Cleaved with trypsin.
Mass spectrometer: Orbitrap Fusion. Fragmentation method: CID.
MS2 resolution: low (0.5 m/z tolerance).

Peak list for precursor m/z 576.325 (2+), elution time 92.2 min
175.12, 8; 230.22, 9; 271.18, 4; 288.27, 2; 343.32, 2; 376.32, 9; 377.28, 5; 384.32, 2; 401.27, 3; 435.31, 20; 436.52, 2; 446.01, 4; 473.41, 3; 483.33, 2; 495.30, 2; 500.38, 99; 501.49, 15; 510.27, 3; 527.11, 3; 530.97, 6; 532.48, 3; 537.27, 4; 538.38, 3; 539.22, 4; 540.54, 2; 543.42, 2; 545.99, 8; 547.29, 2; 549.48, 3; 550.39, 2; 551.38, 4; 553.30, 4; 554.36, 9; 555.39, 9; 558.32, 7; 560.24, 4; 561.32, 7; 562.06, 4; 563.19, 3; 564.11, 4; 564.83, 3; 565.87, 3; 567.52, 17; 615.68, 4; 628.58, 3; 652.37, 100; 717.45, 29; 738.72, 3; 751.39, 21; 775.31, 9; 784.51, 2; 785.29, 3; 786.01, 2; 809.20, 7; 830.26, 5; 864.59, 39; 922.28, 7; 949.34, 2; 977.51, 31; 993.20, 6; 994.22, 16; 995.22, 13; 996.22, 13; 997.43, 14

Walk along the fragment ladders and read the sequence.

The precursor ion (m/z 576.325, charge 2+) has a neutral mass of 1150.635 Da.

y series, C-terminal end first, starting from the mass of water plus a proton (19.018):
y1 175.12: +156.10 = R
y2 288.27: +113.15 = L/I
y3 401.27: +113.00 = L/I
y4 500.38: +99.11 = V
y6 775.31: +274.93 = a gap that could be C(+57.02) + D, or F + Q, or M(+15.99) + Q
Gap between the last y ion and the whole peptide (MH+): 376.33 = F with the terminal +229.16

b series | from N-terminus | start H+ (1.007):
b1 377.28: +376.27 = F with the terminal +229.16
b2 537.27: +159.99 = C(+57.02)
b3 652.37: +115.10 = D
b4 751.39: +99.02 = V
b5 864.59: +113.20 = L/I
b6 977.51: +112.92 = L/I
Interval from the last b ion to the full peptide (MH+ less H2O): 156.12 = R

Peptide match [TMT6plex]-FC[Carbamidomethyl]DVLLR; calc. mass 1150.637 Da. The ladders do not distinguish L from I.

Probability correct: 0.99
Peak labels:
175.12 y1
271.18 y2-NH3
288.27 y2
377.28 b1
384.32 y3-NH3
401.27 y3
483.33 y4-NH3
500.38 y4
501.49 y4 M+1
537.27 b2
567.52 prec-H2O 2+
652.37 b3
751.39 b4
775.31 y6
864.59 b5
977.51 b6